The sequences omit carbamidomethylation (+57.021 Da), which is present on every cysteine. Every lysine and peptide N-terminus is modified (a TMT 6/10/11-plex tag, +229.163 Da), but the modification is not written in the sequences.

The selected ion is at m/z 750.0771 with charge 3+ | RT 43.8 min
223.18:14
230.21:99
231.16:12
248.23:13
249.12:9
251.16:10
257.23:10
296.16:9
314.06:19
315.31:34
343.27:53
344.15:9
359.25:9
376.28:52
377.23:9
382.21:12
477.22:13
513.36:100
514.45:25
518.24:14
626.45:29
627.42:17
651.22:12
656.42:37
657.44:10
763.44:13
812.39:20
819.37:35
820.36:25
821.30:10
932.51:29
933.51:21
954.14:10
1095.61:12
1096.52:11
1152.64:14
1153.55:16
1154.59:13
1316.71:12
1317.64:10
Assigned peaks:
376.28 y1 +K
513.36 y2 +H
257.23 y2^2
626.45 y3 +I
763.44 y4 +H
382.21 y4^2
1153.55 y8
1316.71 y9 +Y
477.22 y10^3 +I
343.27 b1 +L
656.42 b4 +PSE
819.37 b5 +Y
932.51 b6 +I
1095.61 b7 +Y
1152.64 b8 +G
812.39 b12^2
359.25 y1-NH3
315.31 a1
377.23 y1 iso1
514.45 y2 iso1
657.44 b4 iso1
933.51 b6 iso1
1096.52 b7 iso1
1154.59 y8 iso1
1317.64 y9 iso1
Suggested sequence: LPSEYIYGFGEHIHK [secure]
Modifications: only the fixed ones
Formula: C101[13C]8H160N22[15N]2O27
Explained intensity: 68%
Backbone bonds with an ion: 10 of 14
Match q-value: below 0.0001
Source protein: Sucrase-isomaltase, intestinal (Sis, F8VQM5)
Residues: 223-237
Taxon: Mus musculus

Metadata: Biological source: Mus musculus. Mice were treated with chemotherapy (doxorubicin, cyclophosphamide and paclitaxel) to relate intestinal inflammation, gut microbiome changes and cognitive changes. Proteins were quantified in one TMT multiplex combining treated and control samples, split into basic-pH super-fractions. Protein digestion was performed with trypsin. Mass spectrometer used: Orbitrap Eclipse. The fragment scans are low resolution (about ±0.5 m/z).